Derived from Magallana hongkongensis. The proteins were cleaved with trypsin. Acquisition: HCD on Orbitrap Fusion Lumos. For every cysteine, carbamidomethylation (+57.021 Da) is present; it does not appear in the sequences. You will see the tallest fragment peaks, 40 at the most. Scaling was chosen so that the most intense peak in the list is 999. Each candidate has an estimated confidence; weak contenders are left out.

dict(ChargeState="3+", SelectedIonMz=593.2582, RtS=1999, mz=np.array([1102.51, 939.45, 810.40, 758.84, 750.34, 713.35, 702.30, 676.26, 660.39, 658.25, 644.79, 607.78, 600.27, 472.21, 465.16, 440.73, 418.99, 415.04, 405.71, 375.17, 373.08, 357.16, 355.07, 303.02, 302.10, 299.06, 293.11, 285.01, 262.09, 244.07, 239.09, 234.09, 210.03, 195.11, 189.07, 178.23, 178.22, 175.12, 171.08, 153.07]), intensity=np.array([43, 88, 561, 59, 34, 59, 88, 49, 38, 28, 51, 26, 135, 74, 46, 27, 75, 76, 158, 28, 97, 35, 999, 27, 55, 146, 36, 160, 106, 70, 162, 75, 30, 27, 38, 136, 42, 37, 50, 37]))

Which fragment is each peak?
| m/z | ion |
|---|---|
| 175.12 | y1 +R |
| 472.21 | y3 +CH |
| 600.27 | y4 +Q |
| 713.35 | y5 +L |
| 810.40 | y6 +P |
| 405.71 | y6^2 |
| 939.45 | y7 +E |
| 1102.51 | y8 +Y |
| 644.79 | y10^2 +GE |
| 702.30 | y11^2 +N[Deamidated] |
| 758.84 | y12^2 +L |
| 262.09 | b2 +CT |
| 375.17 | b3 +L |
| 676.26 | b6 +N[Deamidated]GE |
| 244.07 | b2-H2O |
| 357.16 | b3-H2O |
| 658.25 | b6-H2O |
| 234.09 | a2 |
| 293.11 | EY internal |
| 302.10 | N[Deamidated]GE internal |
| 465.16 | N[Deamidated]GEY internal |

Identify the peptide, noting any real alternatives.
CTLN[Deamidated]GEYEPLQCHR (99%)